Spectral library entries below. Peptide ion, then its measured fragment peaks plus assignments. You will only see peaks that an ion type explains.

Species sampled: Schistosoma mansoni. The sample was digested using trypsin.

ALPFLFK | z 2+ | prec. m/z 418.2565
70.066(0.532) "imm P"; 84.081(0.186) "imm K-17"; 86.097(1.000) "imm L/I"; 120.081(0.269) "imm F"; 129.102(0.194) "y1-18";
130.086(0.091) "y1-17"; 147.112(0.194) "y1"; 157.133(0.709) "a2"; 185.128(0.092) "b2"; 217.133(0.262) "int PF-28";
233.164(0.072) "int FL-28"; 245.128(0.413) "int PF"; 261.159(0.070) "int FL"; 276.170(0.035) "y2-18"; 294.181(0.237) "y2";
358.212(0.230) "int LPF"; 407.264(0.153) "y3"; 505.280(0.022) "int PFLF"; 554.335(0.144) "y4"; 651.387(0.229) "y5"
Probability correct: 99%

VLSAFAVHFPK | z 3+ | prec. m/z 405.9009
86.097(1.000) "imm L/I"; 110.071(0.277) "imm H"; 120.081(0.597) "imm F"; 129.102(0.214) "y1-18"; 130.086(0.083) "y1-17";
147.113(0.125) "y1"; 159.076(0.060) "int SA"; 173.129(0.039) "int LS-28"; 183.113(0.044) "int LS-18"; 185.165(0.257) "a2";
191.117(0.060) "int AF-28"; 201.123(0.052) "int LS"; 213.159(0.051) "b2"; 219.114(0.034) "int AF"; 237.134(0.030) "int VH";
244.165(0.079) "y2"; 257.140(0.046) "int HF-28"; 285.134(0.099) "int HF"; 306.143(0.041) "int SAF"; 308.171(0.104) "int AVH";
384.203(0.060) "int VHF"; 391.234(0.061) "y3"; 455.240(0.070) "int FAVH"; 528.293(0.032) "y4"; 627.359(0.026) "y5"
Probability correct: 99%

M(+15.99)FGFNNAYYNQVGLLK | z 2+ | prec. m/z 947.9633
136.075(0.879) "imm Y"; 143.118(0.148) "int GL-28"; 147.113(0.491) "y1"; 171.113(0.223) "int GL"; 200.139(0.159) "int QV-28";
228.134(0.263) "int QV"; 231.113(0.300) "b2-64"; 235.108(0.136) "int AY"; 243.111(0.249) "int NQ"; 260.197(0.390) "y2";
267.116(0.997) "a2"; 278.113(0.181) "int YN"; 288.132(0.269) "b3-64"; 295.111(1.000) "b2"; 300.130(0.219) "int NNA";
349.152(0.119) "int NAY"; 352.131(0.711) "b3"; 373.281(0.119) "y3"; 406.170(0.209) "int YNQ"; 430.301(0.855) "y4";
529.368(0.392) "y5"; 771.477(0.401) "y7"; 781.292(0.116) "b7-17"; 934.539(0.703) "y8"; 1097.601(0.415) "y9"
Probability correct: 99%

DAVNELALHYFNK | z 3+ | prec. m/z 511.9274
110.071(0.114) "imm H"; 120.081(1.000) "imm F"; 129.102(0.126) "y1-18"; 130.086(0.094) "y1-17"; 136.076(0.052) "imm Y";
147.113(0.128) "y1"; 159.076(0.177) "a2"; 187.071(0.094) "b2"; 214.118(0.026) "int VN"; 216.097(0.038) "int NE-28";
226.082(0.027) "int NE-18"; 244.092(0.068) "int NE"; 251.149(0.056) "int LH"; 261.155(0.040) "y2"; 301.129(0.036) "int HY";
322.187(0.042) "int ALH"; 357.177(0.035) "int NEL"; 408.224(0.031) "y3"; 414.213(0.019) "int LHY"; 485.251(0.019) "int ALHY";
571.283(0.044) "y4"; 708.344(0.069) "y5"; 821.441(0.061) "y6"; 892.470(0.039) "y7"; 1005.555(0.020) "y8"
Probability correct: 99%

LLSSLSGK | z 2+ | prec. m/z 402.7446
60.045(0.017) "imm S"; 84.081(0.080) "imm K-17"; 86.097(1.000) "imm L/I"; 129.102(0.100) "y1-18"; 130.086(0.043) "y1-17";
147.112(0.071) "y1"; 173.128(0.033) "int LS-28"; 175.071(0.016) "int SS"; 183.112(0.010) "int LS-18"; 186.123(0.019) "y2-18";
199.180(0.226) "a2"; 201.124(0.053) "int LS"; 204.134(0.085) "y2"; 227.175(0.035) "b2"; 270.144(0.055) "int LSS-18";
273.155(0.020) "y3-18"; 288.155(0.024) "int LSS"; 291.165(0.153) "y3"; 375.185(0.010) "int SSLS"; 491.281(0.025) "y5";
578.313(0.119) "y6"; 691.389(0.013) "y7"
Probability correct: 99%